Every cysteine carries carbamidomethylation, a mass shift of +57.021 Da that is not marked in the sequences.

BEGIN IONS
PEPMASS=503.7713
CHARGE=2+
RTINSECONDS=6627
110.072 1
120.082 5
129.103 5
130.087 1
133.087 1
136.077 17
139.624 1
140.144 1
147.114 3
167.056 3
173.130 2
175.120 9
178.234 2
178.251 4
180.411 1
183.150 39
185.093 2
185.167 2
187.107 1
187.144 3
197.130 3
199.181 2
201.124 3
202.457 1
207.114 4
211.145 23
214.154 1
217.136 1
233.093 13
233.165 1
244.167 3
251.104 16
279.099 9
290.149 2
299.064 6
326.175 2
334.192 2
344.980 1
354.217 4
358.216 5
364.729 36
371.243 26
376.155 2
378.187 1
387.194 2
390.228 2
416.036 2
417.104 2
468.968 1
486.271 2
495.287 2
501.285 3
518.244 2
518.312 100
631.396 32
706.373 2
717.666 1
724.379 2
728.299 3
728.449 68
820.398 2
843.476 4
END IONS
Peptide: YDPIFPVR
How sure: secure, 99%
Mods: none
Elemental formula: C49H71N11O12
Calculated monoisotopic mass: 1005.5284 Da
Share of listed intensity explained: 81%
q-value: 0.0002
Protein: Cytosolic purine 5'-nucleotidase (ntfc-1, Q95X21)
Location: 72-79
Stretches of unproven order: P6-V7
Matched peaks: y1 175.120 | y3 371.243 | y4 518.312 | y5 631.396 | y6 728.449 | y6^2 364.729 | y7 843.476 | b2 279.099 | b3 376.155 | y3-NH3 354.217 | y4-NH3 501.285 | a2 251.104 | internal PI-CO 183.150 | internal PV 197.130 | internal PI 211.145 | internal DPI 326.175 | internal PIF 358.216 | immonium F 120.082 | immonium Y 136.077

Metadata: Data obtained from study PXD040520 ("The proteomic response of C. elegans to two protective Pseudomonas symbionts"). Material from Caenorhabditis elegans was analysed. Sample details: material: whole body; genotype: wild type; treatment: Pseudomonas lurida MYb11; time: 12 h post L4 (young adult); medium: peptone-free medium plates. Cleaved with trypsin. These are HCD spectra acquired on Orbitrap Fusion Lumos.